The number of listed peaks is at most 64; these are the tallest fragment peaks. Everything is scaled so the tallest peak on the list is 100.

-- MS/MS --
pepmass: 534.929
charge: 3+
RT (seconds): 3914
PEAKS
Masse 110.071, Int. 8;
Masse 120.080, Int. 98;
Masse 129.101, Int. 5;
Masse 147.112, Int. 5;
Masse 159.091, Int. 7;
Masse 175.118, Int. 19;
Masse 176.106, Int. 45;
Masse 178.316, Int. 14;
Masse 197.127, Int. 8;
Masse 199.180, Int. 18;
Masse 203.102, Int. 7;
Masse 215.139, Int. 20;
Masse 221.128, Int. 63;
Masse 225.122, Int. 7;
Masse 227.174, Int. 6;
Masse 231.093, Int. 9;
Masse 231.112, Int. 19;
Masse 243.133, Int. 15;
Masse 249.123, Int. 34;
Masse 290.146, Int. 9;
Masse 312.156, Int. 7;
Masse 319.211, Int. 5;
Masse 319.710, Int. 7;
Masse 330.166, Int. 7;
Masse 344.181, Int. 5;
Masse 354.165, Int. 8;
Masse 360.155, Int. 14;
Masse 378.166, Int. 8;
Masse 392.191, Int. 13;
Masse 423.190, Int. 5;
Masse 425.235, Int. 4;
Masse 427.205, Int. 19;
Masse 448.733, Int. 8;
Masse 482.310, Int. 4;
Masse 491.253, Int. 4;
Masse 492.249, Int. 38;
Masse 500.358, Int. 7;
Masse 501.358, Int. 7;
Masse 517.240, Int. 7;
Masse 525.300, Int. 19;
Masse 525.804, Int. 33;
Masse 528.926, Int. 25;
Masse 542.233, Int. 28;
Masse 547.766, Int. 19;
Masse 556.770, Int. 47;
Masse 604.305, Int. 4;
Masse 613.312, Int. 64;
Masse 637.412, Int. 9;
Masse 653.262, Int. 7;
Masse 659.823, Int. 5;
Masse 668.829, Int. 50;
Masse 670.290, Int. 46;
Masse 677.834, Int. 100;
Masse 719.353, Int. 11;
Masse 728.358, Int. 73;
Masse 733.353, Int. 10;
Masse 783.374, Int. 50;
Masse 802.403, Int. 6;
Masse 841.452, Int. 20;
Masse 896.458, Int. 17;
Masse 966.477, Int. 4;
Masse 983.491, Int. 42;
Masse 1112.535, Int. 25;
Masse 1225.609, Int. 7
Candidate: FTELESLLQDHDR
Confidence: 0.99
PTMs: none
Chemical formula: C69H107N19O25
Matched intensity: 81%
Measured neutral mass: 1601.765 Da
Peak annotations: 110.071 (Imm-H); 120.080 (Imm-F); 175.118 (y1); 199.180 (int LL-CO); 215.139 (int EL-CO); 221.128 (a2); 225.122 (int EL-H2O); 227.174 (int LL); 231.112 (b2-H2O); 243.133 (int EL); 249.123 (b2); 290.146 (y2); 312.156 (int LES-H2O); 330.166 (int LES); 344.181 (int TEL); 360.155 (b3-H2O); 378.166 (b3); 392.191 (y6 2+); 427.205 (y3); 448.733 (y7 2+); 491.253 (b4); 492.249 (y8 2+); 528.926 (precursor-H2O 3+); 542.233 (y4); 547.766 (y9-H2O 2+); 556.770 (y9 2+); 604.305 (y10-H2O 2+); 613.312 (y10 2+); 653.262 (y5-NH3); 668.829 (y11-H2O 2+); 670.290 (y5); 677.834 (y11 2+); 719.353 (y12-H2O 2+); 728.358 (y12 2+); 783.374 (y6); 802.403 (b7-H2O); 896.458 (y7); 983.491 (y8); 1112.535 (y9); 1225.609 (y10)

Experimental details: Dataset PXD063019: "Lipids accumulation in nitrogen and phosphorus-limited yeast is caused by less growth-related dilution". Species in the dataset: Yarrowia lipolytica and Rhodotorula toruloides. Conditions of this sample: strain: IFO0880; material: cells; method: label-free data-dependent acquisition, Orbitrap Fusion Lumos. The protease here was trypsin. Dissociation method: HCD.